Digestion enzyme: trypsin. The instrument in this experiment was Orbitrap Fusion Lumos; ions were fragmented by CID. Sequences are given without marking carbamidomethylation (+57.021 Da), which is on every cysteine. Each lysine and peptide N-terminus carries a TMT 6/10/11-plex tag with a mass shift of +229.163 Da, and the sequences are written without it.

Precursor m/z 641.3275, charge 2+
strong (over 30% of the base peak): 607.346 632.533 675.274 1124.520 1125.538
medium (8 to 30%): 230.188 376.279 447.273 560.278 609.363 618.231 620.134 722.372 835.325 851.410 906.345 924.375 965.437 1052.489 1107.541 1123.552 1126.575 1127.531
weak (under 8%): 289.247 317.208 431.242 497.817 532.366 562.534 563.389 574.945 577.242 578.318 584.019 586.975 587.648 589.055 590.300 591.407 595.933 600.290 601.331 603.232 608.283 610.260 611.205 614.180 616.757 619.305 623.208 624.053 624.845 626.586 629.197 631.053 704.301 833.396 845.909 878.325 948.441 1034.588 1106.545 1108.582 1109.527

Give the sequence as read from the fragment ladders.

For precursor m/z 641.3275 and charge 2+: neutral mass 1280.640 Da.

The y-ion series, read from the C-terminus, with a start of 19.018 (water plus a proton):
y1 376.279: +357.261 = K(+229.16)
y3 607.346: +231.067 = a gap that could be A + C(+57.02)
y4 722.372: +115.026 = D
y5 851.410: +129.038 = E
y6 965.437: +114.027 = N
From the last y ion up to MH+: 316.21 = S with the terminal +229.16

b series | from N-terminus | start H+ (1.007):
b1 317.208: +316.201 = S with the terminal +229.16
b2 431.242: +114.034 = N
b3 560.278: +129.036 = E
b5 835.325: +275.047 = a gap that could be C(+57.02) + D
The gap from the last b ion to the whole peptide (MH+, less water) is 428.31, which corresponds to a gap that could be A + K(+229.16)

From b 835.325, y 607.346 and the neutral mass: 160.02 = C(+57.02)
From b 835.325, y 376.279 and the neutral mass: 71.05 = A

The matched sequence, SNEDCAK, has a theoretical mass of 1280.644 Da.

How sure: 0.99
Fragment matches: y(3) (607.35) | b(3) (560.28) | y(4) (722.37) | y(6) (965.44) | y(1) (376.28) | b(5) (835.33) | y(5) (851.41) | b(1) (317.21) | b(2) (431.24) | y(5)-H2O (833.40) | y(3)-NH3 (590.30) | y(6)-NH3 (948.44)